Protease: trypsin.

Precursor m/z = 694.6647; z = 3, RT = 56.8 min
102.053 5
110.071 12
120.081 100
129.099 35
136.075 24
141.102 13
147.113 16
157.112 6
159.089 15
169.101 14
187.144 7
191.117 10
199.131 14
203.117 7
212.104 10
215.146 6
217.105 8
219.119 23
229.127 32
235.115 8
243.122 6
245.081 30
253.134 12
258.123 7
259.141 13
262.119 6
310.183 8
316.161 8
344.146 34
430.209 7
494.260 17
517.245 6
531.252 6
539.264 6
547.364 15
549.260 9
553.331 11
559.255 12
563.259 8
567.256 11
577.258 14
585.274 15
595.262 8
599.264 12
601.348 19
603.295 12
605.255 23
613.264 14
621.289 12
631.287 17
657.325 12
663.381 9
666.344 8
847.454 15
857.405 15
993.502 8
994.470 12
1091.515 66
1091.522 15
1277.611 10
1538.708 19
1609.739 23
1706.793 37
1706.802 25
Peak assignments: y1 +K 147.113, y4 +PSY 494.260, y5 +Y 657.325, y7 +AE 857.405, y8 +H 994.470, y9 +P 1091.515, y10 +W 1277.611, y12 +FN 1538.708, y13 +A 1609.739, y14 +P 1706.793, int PAFN 430.209, imm H 110.071, imm F 120.081, imm Y 136.075, imm W 159.089
Ranked matches:
1) LDFPAFNWPHAEYPSYK	0.99
Modified residues: none | Intensity explained: 38% | Bonds covered: 10 of 16 | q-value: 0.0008 | Neutral mass: 2080.972 Da | Residues the ladder does not order: L1-F3, F6-N7, A11-E12, P14-Y16